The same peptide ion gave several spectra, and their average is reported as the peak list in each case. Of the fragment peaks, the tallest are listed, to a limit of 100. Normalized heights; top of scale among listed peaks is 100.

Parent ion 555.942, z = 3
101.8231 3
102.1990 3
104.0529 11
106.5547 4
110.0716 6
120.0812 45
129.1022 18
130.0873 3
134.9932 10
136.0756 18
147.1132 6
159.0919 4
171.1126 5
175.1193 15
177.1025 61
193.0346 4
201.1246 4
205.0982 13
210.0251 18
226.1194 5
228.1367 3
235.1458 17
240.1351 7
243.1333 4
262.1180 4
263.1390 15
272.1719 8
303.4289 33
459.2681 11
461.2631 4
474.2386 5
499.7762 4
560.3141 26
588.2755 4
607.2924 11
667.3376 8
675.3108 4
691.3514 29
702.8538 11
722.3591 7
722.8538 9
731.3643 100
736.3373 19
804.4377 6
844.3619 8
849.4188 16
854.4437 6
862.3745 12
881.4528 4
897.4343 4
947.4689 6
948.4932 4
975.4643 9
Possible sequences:
1. GFGANRDGSIMTNGLR (confidence 99%)
Modified residues: none | Intensity explained: 60% | Bonds covered: 9 of 15 | Residues the ladder does not order: G1-F2, N5-D7, G8-S9, N13-L15
Fragment annotation: Imm-M = 104.0529; Imm-F = 120.0812; internal-GL = 171.1126; y1 = 175.1193; a2 = 177.1025; internal-SI = 201.1246; b2 = 205.0982; b3 = 262.1180; y4 = 459.2681; y5 = 560.3141; y12(2+) = 667.3376; y6 = 691.3514; y13(2+) = 702.8538; y14-H2O(2+) = 722.3591; y14-NH3(2+) = 722.8538; y14(2+) = 731.3643; y7 = 804.4377; b9-H2O = 844.3619; b9 = 862.3745; a10 = 947.4689; y9 = 948.4932; b10 = 975.4643

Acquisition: organism=Escherichia coli. Fragmentation technique: HCD.